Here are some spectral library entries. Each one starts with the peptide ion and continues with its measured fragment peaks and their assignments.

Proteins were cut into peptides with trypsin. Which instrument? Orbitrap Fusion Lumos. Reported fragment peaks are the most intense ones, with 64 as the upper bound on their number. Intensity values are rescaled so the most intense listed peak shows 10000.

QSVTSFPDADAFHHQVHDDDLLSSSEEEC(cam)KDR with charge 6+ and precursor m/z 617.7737
102.0548(550) immonium E
110.0711(1157) immonium H
120.0806(6543) immonium F
129.1021(734)
136.0756(878)
175.1188(1008) y1
185.0919(503) PD-CO internal
198.0868(505) b2-H2O
207.1126(674) SF-CO internal
213.0866(1005) PD internal
216.0974(509) b2
235.1073(448) SF internal
270.1434(490)
284.1238(420) PDA internal
290.1446(476) y2
297.1549(516) b3-H2O
399.1427(529)
449.2139(464)
450.1976(692)
467.2244(1055)
468.2192(846)
483.1407(540)
485.2332(1661) b5-H2O
503.2449(645) b5
578.2696(1609) y4
637.2691(432)
661.2980(489)
689.3001(859) y5-H2O
707.3116(1896) y5
754.3165(659)
791.8234(445)
818.3444(1042) y6-H2O
836.3566(2571) y6
843.3671(585)
847.3323(735)
887.4193(543)
947.3814(567) y7-H2O
965.3974(1232) y7
1000.4991(793)
1052.4290(3179) y8
1139.4626(2683) y9
1202.4944(628)
1208.4801(421) y10-H2O
1226.4922(5757) y10
1317.5258(550)
1339.5795(1674) y11
1388.5608(1982)
1485.5961(676)
1501.6344(451)
1503.5916(2671)
1582.6348(409)
1588.6737(440)
1600.6379(10000)
1616.6726(1260)
1684.7299(439)
1695.7089(511)
1713.7240(3416)
1797.7629(681)
1826.8088(625)
1934.7957(1263) y16
2231.9333(530) b20-H2O
2840.2068(569) y24
2955.2368(651) y25
3052.2881(979) y26
Est. probability: 99%

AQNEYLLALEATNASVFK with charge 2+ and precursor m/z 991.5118
101.0708(685) immonium Q
119.6108(579)
120.0802(544) immonium F
128.7237(659)
129.1017(1748) y1-H2O
130.0861(674) y1-NH3
136.0753(2681) immonium Y
147.1129(1251) y1
162.1406(687)
178.2136(1387)
183.0755(1310) b2-NH3
185.1286(904) LA internal
199.0715(788)
200.1027(5337) b2
201.1232(717)
210.4341(777)
216.0968(1052) TN internal
226.0816(2339) NE-H2O internal
243.1074(841) QN internal
244.0904(3513) NE internal
276.1716(1152) y2-H2O
284.1236(825)
294.1817(3230) y2
297.1188(1799) b3-NH3
313.9145(912)
314.1447(1731) b3
314.4356(838)
355.1240(1118)
372.1498(1014) QNE internal
390.1315(1605)
393.2505(1089) y3
407.1522(8052)
426.1626(1123) b4-NH3
443.1886(2316) b4
480.2802(2573) y4
490.1995(887)
511.2605(1115)
518.1898(2042)
520.2381(2051) NEYL internal
526.2571(833)
551.3229(1826) y5
561.2299(1970)
566.2807(944)
574.2607(967)
600.3021(928)
631.2709(1058)
655.3261(932)
665.3611(2191) y6
671.3326(1038)
674.3112(1984)
719.3412(1598) b6
766.4007(3296) y7
837.4473(4180) y8
853.4387(1031)
966.4890(4968) y9
967.5046(1078)
1079.5626(6753) y10
1150.6075(10000) y11
1229.5103(991)
1263.6934(6025) y12
1376.7747(2830) y13
1539.8728(1472)
1695.6395(880)
1961.5270(948)
Est. probability: 99%

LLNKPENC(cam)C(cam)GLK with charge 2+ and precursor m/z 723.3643
102.0545(191) immonium E
129.1019(2161) y1-H2O
130.0860(323) y1-NH3
147.1126(527) y1
158.0918(202)
175.1188(329)
184.1074(202)
198.1230(227)
199.1066(132)
199.1799(1825) a2
209.0913(668)
225.1340(245)
226.1180(1716)
227.1749(1113) b2
228.1329(292) LN internal
229.0925(175)
231.0971(143)
241.0823(136)
243.1450(1521) NK internal
259.0918(445)
272.1339(385)
279.1330(465)
282.1437(148)
289.1601(852)
305.0991(262)
317.2177(204) y3
339.2025(191) b6-H2O++
341.1443(186) PEN internal
341.2169(438) b3
356.2270(150) LNK internal
367.1955(194)
402.1778(215)
418.2036(242)
419.2045(481)
477.2481(352) y4
501.1749(163) PENC(cam) internal
594.8133(141)
601.7645(178) y10-NH3++
637.2798(469) y5
681.2786(160)
705.2838(365)
710.3480(128)
718.2261(156) PENC(cam)C(cam)G internal
734.2855(146)
751.3222(785) y6
803.3143(473)
831.3026(339)
880.3494(399)
881.3691(166)
959.4080(234) y8-H2O
960.3868(363) y8-NH3
961.4755(209)
977.4148(10000) y8
1089.5453(201)
1105.5032(789)
1105.5110(694) y9
1171.5603(129)
1188.6064(152)
1202.5226(286) y10-NH3
1219.5574(1332) y10
1300.6025(265)
1332.6342(382) y11
1428.6923(719)
1645.7823(943)
Est. probability: 99%